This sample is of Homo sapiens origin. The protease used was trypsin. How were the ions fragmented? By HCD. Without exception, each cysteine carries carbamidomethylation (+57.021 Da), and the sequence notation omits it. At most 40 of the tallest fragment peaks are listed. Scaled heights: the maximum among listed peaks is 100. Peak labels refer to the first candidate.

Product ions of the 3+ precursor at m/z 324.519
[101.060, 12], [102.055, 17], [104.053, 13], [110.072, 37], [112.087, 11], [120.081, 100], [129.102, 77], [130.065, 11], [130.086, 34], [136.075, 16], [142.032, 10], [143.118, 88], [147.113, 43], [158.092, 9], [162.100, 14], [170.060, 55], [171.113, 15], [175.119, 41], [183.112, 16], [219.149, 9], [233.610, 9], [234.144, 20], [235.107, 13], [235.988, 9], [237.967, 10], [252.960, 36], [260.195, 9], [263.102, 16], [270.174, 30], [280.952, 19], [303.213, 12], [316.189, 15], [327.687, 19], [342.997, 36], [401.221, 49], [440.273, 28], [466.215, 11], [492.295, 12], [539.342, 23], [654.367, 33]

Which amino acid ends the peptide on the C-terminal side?
K, lysine.

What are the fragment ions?
y1 +K 147.113, y2 +R 303.213, y3 +H 440.273, y4 +V 539.342, y4^2+ 270.174, y5 +D 654.367, y5^2+ 327.687, y6^2+ +F 401.221, b2 +AV 171.113, y1-18 129.102, y1-17 130.086, a2 143.118, internal FD-28 235.107, internal FD 263.102, Imm-H 110.072, Imm-R-17 112.087, Imm-F 120.081

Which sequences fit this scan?
AVFDVHRK 99%

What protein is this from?
Succinyl-CoA:3-ketoacid coenzyme A transferase 2, mitochondrial (OXCT2, Q9BYC2), residues 471 to 478.

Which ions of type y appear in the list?
y1, y2, y3, y4, y5 and y6.

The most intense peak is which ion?
m/z 120.081 is identified as Imm-F, representing the immonium ion of phenylalanine.

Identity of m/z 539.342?
At m/z 539.342: y4, corresponding to the last 4 residues (VHRK), charge 1+.